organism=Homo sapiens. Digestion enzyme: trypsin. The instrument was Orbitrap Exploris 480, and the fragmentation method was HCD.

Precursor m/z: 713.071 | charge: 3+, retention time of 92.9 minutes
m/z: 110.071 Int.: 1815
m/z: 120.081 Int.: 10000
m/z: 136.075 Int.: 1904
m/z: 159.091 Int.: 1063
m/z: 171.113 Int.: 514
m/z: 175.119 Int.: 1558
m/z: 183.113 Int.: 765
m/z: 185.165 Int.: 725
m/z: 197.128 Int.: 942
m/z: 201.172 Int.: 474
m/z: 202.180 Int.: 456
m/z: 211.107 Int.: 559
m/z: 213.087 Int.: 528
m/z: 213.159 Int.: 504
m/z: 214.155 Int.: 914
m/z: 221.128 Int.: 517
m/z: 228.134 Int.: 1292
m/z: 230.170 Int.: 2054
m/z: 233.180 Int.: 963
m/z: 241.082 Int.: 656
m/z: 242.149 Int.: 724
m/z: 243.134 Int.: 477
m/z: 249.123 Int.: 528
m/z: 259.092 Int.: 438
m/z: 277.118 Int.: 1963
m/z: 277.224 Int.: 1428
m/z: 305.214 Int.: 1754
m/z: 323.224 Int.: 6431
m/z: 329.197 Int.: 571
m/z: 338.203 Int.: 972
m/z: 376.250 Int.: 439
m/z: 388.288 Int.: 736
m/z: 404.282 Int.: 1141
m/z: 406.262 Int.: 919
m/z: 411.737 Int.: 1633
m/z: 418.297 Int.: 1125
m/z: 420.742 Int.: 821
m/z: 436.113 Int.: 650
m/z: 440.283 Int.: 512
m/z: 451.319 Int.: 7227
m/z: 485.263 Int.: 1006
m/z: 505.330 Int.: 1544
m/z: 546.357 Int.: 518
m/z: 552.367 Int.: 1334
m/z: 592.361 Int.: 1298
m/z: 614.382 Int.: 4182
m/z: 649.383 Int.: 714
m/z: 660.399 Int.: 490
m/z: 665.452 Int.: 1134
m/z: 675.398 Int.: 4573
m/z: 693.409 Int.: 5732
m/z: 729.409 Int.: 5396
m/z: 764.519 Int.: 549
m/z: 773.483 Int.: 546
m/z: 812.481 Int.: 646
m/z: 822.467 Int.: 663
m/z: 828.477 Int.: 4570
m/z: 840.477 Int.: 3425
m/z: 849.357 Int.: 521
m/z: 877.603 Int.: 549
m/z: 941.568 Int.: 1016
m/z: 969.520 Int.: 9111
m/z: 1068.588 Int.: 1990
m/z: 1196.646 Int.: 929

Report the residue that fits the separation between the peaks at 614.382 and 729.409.
The gap is 115.027, which matches aspartate (D), residue mass 115.027.

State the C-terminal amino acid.
Lysine (K).

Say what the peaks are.
y1 +K[TMTpro] = 451.319, y2 +Y = 614.382, y3 +D = 729.409, y4 +V = 828.477, y5 +I = 941.568, b1 +[TMTpro]-T = 406.262, b2 +V = 505.330, b3 +S = 592.361, b4 +T = 693.409, b5 +F = 840.477, b6 +E = 969.520, b7 +V = 1068.588, b8 +Q = 1196.646, b4-H2O = 675.398, b5-H2O = 822.467, a5 = 812.481, IV-CO internal = 185.165, IV internal = 213.159, QI-CO internal = 214.155, TF-CO internal = 221.128, VQ internal = 228.134, QI internal = 242.149, TF internal = 249.123, FE internal = 277.118, VQIV internal = 440.283, immonium F = 120.081, immonium Y = 136.075, intact tag = 305.214

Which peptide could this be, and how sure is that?
  [TMTpro]-TVSTFEVQIVDYK[TMTpro]	near certain

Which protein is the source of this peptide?
EGF domain-specific O-linked N-acetylglucosamine transferase (EOGT, Q5NDL2), residues 391 to 403.